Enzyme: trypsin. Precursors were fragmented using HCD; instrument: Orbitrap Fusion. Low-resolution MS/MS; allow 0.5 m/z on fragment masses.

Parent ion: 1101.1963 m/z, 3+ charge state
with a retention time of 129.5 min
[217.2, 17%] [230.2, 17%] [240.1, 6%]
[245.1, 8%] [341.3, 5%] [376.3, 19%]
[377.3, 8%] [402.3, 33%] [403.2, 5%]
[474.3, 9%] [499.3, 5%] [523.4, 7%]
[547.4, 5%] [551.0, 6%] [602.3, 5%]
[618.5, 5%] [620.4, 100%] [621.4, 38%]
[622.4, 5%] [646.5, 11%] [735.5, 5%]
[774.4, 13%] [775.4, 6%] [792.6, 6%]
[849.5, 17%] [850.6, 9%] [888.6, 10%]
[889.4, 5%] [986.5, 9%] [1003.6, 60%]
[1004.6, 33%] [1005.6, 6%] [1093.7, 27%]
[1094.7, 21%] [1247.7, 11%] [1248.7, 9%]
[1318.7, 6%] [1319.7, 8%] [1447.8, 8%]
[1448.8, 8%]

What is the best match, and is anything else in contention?
[+229.1629]-GDPFQNDPFAEQQTTSTDPFGGDPFK[+229.1629]
How sure: 99%

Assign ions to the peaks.
376.3 y1, 402.3 b2, 403.2 b2 M+1, 499.3 b3, 523.4 y2, 547.4 y8(2+), 551.0 b8(2+), 618.5 a4, 620.4 y3, 621.4 y3 M+1, 646.5 b4, 735.5 y4, 774.4 b5, 775.4 b5 M+1, 792.6 y5, 849.5 y6, 850.6 y6 M+1, 888.6 b6, 889.4 b6 M+1, 986.5 b7-NH3, 1003.6 b7, 1004.6 b7 M+1, 1093.7 y8, 1094.7 y8 M+1, 1247.7 b9, 1248.7 b9 M+1, 1318.7 b10, 1319.7 y22-H2O(2+), 1447.8 b11, 1448.8 b11 M+1

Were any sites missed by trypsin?
The peptide contains none.

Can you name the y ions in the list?
y1, y2, y3, y4, y5, y6 and y8.

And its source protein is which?
Epidermal growth factor receptor substrate 15-like 1 (EPS15L1, Q9UBC2), residues 639 to 664.

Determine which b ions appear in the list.
b2, b3, b4, b5, b6, b7, b8, b9, b10 and b11.